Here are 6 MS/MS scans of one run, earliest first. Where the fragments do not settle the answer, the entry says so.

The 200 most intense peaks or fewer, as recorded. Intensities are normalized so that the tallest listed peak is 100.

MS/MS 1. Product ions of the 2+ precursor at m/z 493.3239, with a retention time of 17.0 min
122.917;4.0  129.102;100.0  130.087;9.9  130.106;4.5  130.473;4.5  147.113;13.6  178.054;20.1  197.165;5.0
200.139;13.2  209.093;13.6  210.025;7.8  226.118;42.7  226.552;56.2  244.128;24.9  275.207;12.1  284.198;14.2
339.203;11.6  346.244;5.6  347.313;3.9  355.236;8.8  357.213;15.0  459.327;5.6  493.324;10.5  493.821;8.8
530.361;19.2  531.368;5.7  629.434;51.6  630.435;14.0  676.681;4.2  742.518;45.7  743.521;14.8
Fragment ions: 147.11 y1 +K, 275.21 y2 +K, 346.24 y3 +A, 459.33 y4 +L, 530.36 y5 +A, 629.43 y6 +V, 742.52 y7 +I, 244.13 b2 +DK, 357.21 b3 +I, 129.10 y1-H2O, 130.09 y1-NH3, 226.12 b2-H2O, 339.20 b3-H2O, 493.32 p²⁺, 200.14 int(AK), 284.20 int(IVA), 355.24 int(VALA), 130.11 y1-H2O+i, 493.82 p²⁺+i, 531.37 y5+i, 630.44 y6+i, 743.52 y7+i
Hits:
* DKIVALAKK	0.99
Intensity explained: 79%
Protein: Uncharacterized protein (CBS1_04960, A0ABX5QRW9)
Neutral mass: 984.633 Da
Order taken from the database: D1-K2

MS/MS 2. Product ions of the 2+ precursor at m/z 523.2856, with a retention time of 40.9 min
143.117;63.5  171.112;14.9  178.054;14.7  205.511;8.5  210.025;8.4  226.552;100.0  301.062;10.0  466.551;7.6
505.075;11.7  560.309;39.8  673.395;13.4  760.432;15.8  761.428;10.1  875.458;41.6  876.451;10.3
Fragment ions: 560.31 y5, 673.40 y6 +L, 760.43 y7 +S, 875.46 y8 +D, 171.11 b2 +GI, 143.12 a2, 761.43 y7+i
Hits:
* GIDSLSAQVR	0.90
Intensity explained: 54%
Protein: LysM peptidoglycan-binding domain-containing protein (CBS1_07855, A0ABX5QTN6)
Neutral mass: 1044.557 Da
Order taken from the database: G1-I2, S6-R10

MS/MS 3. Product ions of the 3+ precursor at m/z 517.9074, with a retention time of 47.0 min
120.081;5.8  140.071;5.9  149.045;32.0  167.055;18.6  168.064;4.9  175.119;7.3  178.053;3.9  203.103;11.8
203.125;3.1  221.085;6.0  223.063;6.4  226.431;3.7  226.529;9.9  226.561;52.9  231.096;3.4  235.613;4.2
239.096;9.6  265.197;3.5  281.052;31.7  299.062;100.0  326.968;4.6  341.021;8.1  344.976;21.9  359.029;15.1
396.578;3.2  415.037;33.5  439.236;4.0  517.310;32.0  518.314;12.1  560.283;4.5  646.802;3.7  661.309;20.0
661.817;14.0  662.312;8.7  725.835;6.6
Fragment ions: 175.12 y1 +R, 439.24 y3 +TY, 560.28 y8²⁺, 661.31 y10²⁺ +SD, 725.84 y11²⁺ +E, 231.10 b2 +TE, 203.10 a2, 120.08 immonium F, 661.82 y10²⁺+i
Hits:
* TESDRFTFETYR	0.90
Intensity explained: 15%
Protein: Fibronectin type III domain-containing protein (CBS1_08430, A0ABX5QT92)
Neutral mass: 1550.700 Da
Order taken from the database: S3-D4, R5-E9, T10-Y11

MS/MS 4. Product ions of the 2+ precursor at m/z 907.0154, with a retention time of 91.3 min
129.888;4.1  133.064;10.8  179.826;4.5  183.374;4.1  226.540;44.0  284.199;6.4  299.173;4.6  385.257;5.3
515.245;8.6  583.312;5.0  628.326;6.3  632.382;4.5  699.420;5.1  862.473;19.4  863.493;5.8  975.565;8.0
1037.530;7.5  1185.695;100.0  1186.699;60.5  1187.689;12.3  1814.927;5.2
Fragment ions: 385.26 y3 +PLR, 699.42 y6 +TVN, 862.47 y7 +Y, 975.57 y8 +I, 1185.70 y10 +PL, 515.25 b5, 628.33 b6 +L, 1186.70 y10+i
Hits:
* LASENLPLIYTVNPLR	0.90
Intensity explained: 64%
Protein: Peptide ABC transporter substrate-binding protein (CBS1_06675, A0ABX5QSF3)
Neutral mass: 1812.016 Da
Order taken from the database: L1-N5, P7-L8, T11-N13, P14-R16

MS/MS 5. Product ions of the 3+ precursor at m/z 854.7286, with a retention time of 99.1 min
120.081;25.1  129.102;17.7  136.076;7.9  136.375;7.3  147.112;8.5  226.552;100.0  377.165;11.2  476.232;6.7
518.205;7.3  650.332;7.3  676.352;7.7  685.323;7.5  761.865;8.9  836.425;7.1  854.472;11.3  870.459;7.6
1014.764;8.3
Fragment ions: 147.11 y1 +K, 377.17 y3 +DD, 476.23 y4 +V, 676.35 y6 +SI, 129.10 y1-H2O, 120.08 immonium F
Hits:
* WSVM[+15.9949]SFLEIGDFENNTSIVDDK	0.60
* another sequence or form	0.40
Neutral mass: 2561.164 Da

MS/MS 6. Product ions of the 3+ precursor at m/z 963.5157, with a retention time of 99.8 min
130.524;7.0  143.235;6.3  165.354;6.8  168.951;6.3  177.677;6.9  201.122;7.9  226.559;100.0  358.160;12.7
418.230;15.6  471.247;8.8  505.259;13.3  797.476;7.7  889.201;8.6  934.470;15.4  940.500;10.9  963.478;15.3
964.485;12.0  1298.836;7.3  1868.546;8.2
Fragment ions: 418.23 y4, 505.26 y5 +S, 934.47 y9, 358.16 b3 +DIE, 471.25 b4 +I, 940.50 b8, 201.12 a2
Hits:
* DIEIIENIPTLSVTVVAFGWSVSPSSK	0.60
* another sequence or form	0.40
Neutral mass: 2887.525 Da

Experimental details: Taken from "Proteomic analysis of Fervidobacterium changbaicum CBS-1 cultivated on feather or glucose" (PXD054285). Source organism: Fervidobacterium changbaicum. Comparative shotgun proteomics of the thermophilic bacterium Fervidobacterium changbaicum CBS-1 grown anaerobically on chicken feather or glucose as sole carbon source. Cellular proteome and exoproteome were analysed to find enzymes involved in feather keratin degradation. The sample: strain: CBS-1; genome: CP026721. Digestion protease: trypsin. Analysis was carried out on Orbitrap Exploris 480.